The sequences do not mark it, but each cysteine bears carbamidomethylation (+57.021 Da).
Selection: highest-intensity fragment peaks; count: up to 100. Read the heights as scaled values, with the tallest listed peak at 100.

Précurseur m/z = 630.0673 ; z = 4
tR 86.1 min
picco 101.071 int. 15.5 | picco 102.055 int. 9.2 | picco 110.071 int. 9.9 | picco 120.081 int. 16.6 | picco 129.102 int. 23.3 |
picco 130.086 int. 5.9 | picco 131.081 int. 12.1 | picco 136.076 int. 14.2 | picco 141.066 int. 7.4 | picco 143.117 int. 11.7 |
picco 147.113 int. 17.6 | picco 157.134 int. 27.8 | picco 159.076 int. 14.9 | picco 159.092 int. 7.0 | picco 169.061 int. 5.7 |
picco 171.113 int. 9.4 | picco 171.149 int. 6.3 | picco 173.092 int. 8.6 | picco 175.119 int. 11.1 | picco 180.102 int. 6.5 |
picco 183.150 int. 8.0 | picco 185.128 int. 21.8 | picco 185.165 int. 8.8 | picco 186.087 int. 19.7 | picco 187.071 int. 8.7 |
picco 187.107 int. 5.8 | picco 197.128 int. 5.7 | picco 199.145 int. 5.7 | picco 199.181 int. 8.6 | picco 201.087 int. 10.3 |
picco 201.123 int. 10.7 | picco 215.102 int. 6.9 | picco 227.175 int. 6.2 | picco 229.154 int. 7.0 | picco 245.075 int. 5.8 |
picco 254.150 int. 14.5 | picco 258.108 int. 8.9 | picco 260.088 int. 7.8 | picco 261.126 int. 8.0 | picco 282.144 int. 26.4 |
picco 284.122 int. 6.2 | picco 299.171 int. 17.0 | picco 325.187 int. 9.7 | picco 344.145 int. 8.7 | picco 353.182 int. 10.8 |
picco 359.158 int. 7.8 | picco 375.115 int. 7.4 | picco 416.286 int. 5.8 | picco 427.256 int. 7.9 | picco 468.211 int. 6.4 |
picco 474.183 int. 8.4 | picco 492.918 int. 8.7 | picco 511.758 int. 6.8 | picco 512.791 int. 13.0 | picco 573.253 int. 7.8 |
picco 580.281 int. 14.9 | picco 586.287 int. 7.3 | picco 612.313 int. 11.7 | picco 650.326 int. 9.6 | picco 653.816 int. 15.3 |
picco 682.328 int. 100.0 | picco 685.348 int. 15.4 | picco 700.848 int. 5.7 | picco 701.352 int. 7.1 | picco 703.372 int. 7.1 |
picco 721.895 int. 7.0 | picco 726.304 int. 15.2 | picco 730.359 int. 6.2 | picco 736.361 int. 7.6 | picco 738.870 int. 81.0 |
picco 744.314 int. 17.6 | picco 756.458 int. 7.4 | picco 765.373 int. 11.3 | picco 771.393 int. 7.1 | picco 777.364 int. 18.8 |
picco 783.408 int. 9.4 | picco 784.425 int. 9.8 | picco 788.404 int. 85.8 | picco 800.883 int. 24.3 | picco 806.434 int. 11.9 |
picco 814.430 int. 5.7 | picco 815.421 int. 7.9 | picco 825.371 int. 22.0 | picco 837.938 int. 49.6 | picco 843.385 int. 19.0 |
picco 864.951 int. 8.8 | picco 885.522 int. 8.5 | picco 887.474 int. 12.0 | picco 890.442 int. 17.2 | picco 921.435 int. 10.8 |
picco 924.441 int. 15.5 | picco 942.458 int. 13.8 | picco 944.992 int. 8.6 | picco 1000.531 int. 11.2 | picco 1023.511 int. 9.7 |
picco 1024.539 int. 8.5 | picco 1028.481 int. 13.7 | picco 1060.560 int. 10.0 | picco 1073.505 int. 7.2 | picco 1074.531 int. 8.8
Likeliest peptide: QGLADGSDVVVIGFHTDRPTGYGR
P(correct): 99%
Not ruled out: none
Modifications: none; Precursor error: -0.3 ppm; Backbone bonds with an ion: 15 of 23
Marked peaks: 682.328 y12^2, 788.404 y14^2, 738.870 y13^2, 837.938 y15^2, 157.134 int(LA-CO), 282.144 b3-NH3, 825.371 b9-H2O, 185.128 int(LA), 186.087 b2, 843.385 b9, 744.314 b8, 299.171 b3, 120.081 imm. F, 924.441 b10-H2O, 101.071 a1, 653.816 y11^2, 726.304 b8-H2O, 159.076 int(TG), 580.281 y10^2, 136.076 imm. Y, 942.458 b10, 131.081 int(TG-CO), 887.474 y16^2, 806.434 y7, 143.117 int(GL-CO), 175.119 y1, 353.182 b4-NH3, 110.071 imm. H, 1023.511 b11-H2O, 650.326 y6, 171.113 int(GL), 1074.531 y20^2, 187.071 int(AD), 492.918 y13^3, 944.992 y17^2, 359.158 int(GSDV), 260.088 int(DGS), 141.066 int(TG-H2O), 375.115 int(DGSD), 215.102 int(DV), 511.758 y9^2, 468.211 b5-NH3, 171.149 int(VV-CO), 730.359 y13-NH3^2, 187.107 int(DV-CO), 199.145 int(VV), 169.061 b2-NH3

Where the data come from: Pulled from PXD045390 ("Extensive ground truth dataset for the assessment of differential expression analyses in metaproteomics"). Digestion protease: trypsin. Fragmentation by HCD; spectra measured on Orbitrap Exploris 480.